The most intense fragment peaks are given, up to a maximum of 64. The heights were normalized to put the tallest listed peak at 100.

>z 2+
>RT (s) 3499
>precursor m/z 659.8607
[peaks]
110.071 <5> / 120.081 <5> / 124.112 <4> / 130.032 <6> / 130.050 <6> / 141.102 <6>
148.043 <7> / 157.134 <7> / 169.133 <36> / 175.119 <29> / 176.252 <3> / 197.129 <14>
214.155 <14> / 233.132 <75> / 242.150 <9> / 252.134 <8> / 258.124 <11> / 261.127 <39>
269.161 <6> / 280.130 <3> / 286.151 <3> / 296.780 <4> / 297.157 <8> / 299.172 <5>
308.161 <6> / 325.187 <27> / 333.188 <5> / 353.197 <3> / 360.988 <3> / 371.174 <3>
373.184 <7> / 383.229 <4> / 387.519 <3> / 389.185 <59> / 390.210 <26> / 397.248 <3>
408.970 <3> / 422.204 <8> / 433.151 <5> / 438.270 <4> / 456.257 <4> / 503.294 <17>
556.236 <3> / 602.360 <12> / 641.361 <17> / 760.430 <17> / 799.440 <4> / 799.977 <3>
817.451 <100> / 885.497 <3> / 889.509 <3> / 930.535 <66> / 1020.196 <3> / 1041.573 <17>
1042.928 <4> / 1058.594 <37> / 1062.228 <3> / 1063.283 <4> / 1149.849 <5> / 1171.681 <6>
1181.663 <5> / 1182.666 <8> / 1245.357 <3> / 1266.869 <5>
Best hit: M(ox)LQLGGTVIGSAR
Estimated probability: 0.99
Competing matches: n/a
Calculated monoisotopic mass: 1317.7075 Da
Precursor error: -0.5 ppm
Intensity explained: 71%
Cleavages seen: 10 of 12
Protein match: ATP-dependent 6-phosphofructokinase, muscle type (PFKM, P08237)
Organism: Homo sapiens
Peaks accounted for:
175.119	y1
197.129	b2-CH4SO
214.155	int(LQ-CO)
233.132	a2
242.150	int(LQ)
261.127	b2
299.172	int(QLG)
325.187	b3-CH4SO
333.188	y3
371.174	b3-H2O
373.184	y4-NH3
389.185	b3
390.210	y4
438.270	b4-CH4SO
503.294	y5
602.360	y6
760.430	y8
799.440	y9-H2O
817.451	y9
930.535	y10
1041.573	y11-NH3
1058.594	y11
1171.681	y12

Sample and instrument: organism=Homo sapiens. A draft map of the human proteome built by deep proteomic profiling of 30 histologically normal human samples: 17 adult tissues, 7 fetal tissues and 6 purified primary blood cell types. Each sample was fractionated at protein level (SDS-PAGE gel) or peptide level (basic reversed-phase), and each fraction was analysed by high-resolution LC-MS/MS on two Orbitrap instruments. Experimental condition: clinical group: histologically normal; time: adult; material: heart; extract: basic reversed-phase peptide fractionation; method: basic reversed-phase fractionation, LTQ Orbitrap Elite; fraction: 02. Peptides were fragmented with HCD.